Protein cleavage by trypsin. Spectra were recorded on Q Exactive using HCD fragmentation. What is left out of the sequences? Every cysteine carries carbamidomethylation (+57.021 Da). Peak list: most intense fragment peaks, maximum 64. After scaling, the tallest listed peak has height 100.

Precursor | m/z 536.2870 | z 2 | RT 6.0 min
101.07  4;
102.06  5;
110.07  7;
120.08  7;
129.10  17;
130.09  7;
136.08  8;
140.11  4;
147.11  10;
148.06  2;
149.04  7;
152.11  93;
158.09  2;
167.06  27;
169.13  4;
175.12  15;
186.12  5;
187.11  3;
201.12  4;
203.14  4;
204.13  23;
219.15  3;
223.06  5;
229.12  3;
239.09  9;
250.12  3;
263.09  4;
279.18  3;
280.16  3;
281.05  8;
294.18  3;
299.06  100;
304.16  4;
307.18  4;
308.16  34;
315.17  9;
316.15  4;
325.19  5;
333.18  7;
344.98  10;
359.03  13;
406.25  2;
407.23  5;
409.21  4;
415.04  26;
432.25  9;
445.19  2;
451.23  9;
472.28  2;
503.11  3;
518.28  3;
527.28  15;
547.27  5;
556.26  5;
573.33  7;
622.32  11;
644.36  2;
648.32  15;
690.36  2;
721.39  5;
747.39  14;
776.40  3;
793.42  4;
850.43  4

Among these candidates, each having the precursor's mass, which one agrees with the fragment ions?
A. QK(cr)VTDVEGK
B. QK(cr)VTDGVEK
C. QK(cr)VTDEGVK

QK(cr)VTDVEGK, labeled A. Matches (b and y ions) = 8 for A, 6 for B and 6 for C.

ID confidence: confident
What each peak is: 147.11 [y1], 204.13 [y2], 333.18 [y3], 432.25 [y4], 547.27 [y5], 648.32 [y6], 747.39 [y7], 325.19 [b2], 129.10 [y1-H2O], 130.09 [y1-NH3], 186.12 [y2-H2O], 187.11 [y2-NH3], 315.17 [y3-H2O], 316.15 [y3-NH3], 307.18 [b2-H2O], 308.16 [b2-NH3], 406.25 [b3-H2O], 407.23 [b3-NH3], 622.32 [b5-H2O], 721.39 [b6-H2O], 850.43 [b7-H2O], 101.07 [a1], 527.28 [precursor-H2O++], 445.19 [internal TDVE], 102.06 [immonium E]